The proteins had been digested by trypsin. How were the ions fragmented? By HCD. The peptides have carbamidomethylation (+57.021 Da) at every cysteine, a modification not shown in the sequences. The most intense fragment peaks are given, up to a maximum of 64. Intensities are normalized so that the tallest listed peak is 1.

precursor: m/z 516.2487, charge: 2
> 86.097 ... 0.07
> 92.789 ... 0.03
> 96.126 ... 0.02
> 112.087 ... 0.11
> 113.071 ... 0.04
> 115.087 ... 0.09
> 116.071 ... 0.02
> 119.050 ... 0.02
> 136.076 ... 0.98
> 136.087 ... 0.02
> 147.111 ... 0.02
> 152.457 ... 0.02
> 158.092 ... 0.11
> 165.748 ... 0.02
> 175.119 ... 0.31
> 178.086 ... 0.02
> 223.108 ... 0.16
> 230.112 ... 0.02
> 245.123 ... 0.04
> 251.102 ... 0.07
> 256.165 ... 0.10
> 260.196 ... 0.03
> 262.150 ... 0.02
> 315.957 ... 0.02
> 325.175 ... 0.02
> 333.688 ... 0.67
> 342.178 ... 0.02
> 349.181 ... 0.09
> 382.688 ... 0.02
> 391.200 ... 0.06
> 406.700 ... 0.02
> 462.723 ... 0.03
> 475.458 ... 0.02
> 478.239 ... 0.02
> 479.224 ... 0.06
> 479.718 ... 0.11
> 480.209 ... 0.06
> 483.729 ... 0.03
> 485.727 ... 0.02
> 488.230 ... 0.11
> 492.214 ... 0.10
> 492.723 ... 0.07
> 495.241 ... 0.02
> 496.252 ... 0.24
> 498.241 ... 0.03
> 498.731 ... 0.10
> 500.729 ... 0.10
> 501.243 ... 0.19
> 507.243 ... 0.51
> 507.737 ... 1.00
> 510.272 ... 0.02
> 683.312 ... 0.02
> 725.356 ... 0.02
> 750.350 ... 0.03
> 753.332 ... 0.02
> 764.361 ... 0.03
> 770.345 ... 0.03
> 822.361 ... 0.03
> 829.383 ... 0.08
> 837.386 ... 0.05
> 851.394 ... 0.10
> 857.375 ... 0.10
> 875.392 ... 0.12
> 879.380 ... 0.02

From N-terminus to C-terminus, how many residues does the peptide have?
Number of residues: 8.

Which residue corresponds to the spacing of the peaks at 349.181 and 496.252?
They sit 147.071 apart, and that matches phenylalanine (F) (residue mass 147.068).

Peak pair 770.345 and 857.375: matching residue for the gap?
They sit 87.030 apart, and that matches serine (S) (residue mass 87.032).

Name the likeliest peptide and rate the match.
YSDR(+14.02)FSSR, 99%

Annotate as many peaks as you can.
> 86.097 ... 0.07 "n/a"
> 92.789 ... 0.03 "n/a"
> 96.126 ... 0.02 "n/a"
> 112.087 ... 0.11 "Imm-R-NH3"
> 113.071 ... 0.04 "n/a"
> 115.087 ... 0.09 "n/a"
> 116.071 ... 0.02 "n/a"
> 119.050 ... 0.02 "n/a"
> 136.076 ... 0.98 "Imm-Y"
> 136.087 ... 0.02 "n/a"
> 147.111 ... 0.02 "n/a"
> 152.457 ... 0.02 "n/a"
> 158.092 ... 0.11 "y1-NH3"
> 165.748 ... 0.02 "n/a"
> 175.119 ... 0.31 "y1"
> 178.086 ... 0.02 "n/a"
> 223.108 ... 0.16 "a2"
> 230.112 ... 0.02 "n/a"
> 245.123 ... 0.04 "y2-NH3"
> 251.102 ... 0.07 "b2"
> 256.165 ... 0.10 "n/a"
> 260.196 ... 0.03 "n/a"
> 262.150 ... 0.02 "y2"
> 315.957 ... 0.02 "n/a"
> 325.175 ... 0.02 "y5-NH3^2"
> 333.688 ... 0.67 "y5^2"
> 342.178 ... 0.02 "n/a"
> 349.181 ... 0.09 "y3"
> 382.688 ... 0.02 "y6-NH3^2"
> 391.200 ... 0.06 "y6^2"
> 406.700 ... 0.02 "n/a"
> 462.723 ... 0.03 "n/a"
> 475.458 ... 0.02 "n/a"
> 478.239 ... 0.02 "y4-H2O"
> 479.224 ... 0.06 "y4-NH3"
> 479.718 ... 0.11 "n/a"
> 480.209 ... 0.06 "n/a"
> 483.729 ... 0.03 "n/a"
> 485.727 ... 0.02 "n/a"
> 488.230 ... 0.11 "n/a"
> 492.214 ... 0.10 "n/a"
> 492.723 ... 0.07 "n/a"
> 495.241 ... 0.02 "n/a"
> 496.252 ... 0.24 "y4"
> 498.241 ... 0.03 "n/a"
> 498.731 ... 0.10 "n/a"
> 500.729 ... 0.10 "n/a"
> 501.243 ... 0.19 "n/a"
> 507.243 ... 0.51 "p-H2O^2"
> 507.737 ... 1.00 "p-NH3^2"
> 510.272 ... 0.02 "n/a"
> 683.312 ... 0.02 "b5"
> 725.356 ... 0.02 "n/a"
> 750.350 ... 0.03 "n/a"
> 753.332 ... 0.02 "n/a"
> 764.361 ... 0.03 "y6-NH3"
> 770.345 ... 0.03 "b6"
> 822.361 ... 0.03 "n/a"
> 829.383 ... 0.08 "a7"
> 837.386 ... 0.05 "n/a"
> 851.394 ... 0.10 "y7-NH3"
> 857.375 ... 0.10 "b7"
> 875.392 ... 0.12 "n/a"
> 879.380 ... 0.02 "n/a"

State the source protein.
Serine/arginine-rich splicing factor 5 (SRSF5, Q13243), residues 85 to 92.